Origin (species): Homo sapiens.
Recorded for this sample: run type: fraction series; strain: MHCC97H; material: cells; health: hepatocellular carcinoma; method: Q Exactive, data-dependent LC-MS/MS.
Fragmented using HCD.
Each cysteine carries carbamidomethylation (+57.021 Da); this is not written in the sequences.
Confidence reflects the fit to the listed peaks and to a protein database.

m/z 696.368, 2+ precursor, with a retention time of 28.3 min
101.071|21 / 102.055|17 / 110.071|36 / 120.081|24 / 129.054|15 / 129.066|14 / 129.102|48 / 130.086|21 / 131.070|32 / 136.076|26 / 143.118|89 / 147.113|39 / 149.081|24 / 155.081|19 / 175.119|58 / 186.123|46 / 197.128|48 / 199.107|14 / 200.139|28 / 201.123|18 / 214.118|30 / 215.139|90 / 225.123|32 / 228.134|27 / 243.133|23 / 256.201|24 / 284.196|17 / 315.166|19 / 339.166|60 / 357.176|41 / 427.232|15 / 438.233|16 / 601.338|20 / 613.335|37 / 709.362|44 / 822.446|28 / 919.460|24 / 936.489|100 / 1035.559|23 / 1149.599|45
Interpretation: EINVNINEYKR, almost certain, 99%
Mods: none | Theoretical neutral mass: 1390.7205 Da | Bond coverage: 6 of 10 | Source protein: Dynamin-binding protein (DNMBP, Q6XZF7) | Protein positions: 959-969 | Organism: Homo sapiens | Measured neutral mass: 1390.721 Da | Residues whose order the peaks leave open: E1-I2, N7-K10
Marked peaks: {"a1": 102.055, "imm. Y": 136.076, "y1": 175.119, "internal NV-CO": 186.123, "internal IN-CO": 200.139, "internal NV": 214.118, "a2": 215.139, "b2-H2O": 225.123, "internal IN": 228.134, "b2": 243.133, "b3-H2O": 339.166, "b3": 357.176, "b4-H2O": 438.233, "y5": 709.362, "y6": 822.446, "y7-NH3": 919.460, "y7": 936.489, "y8": 1035.559, "y9": 1149.599}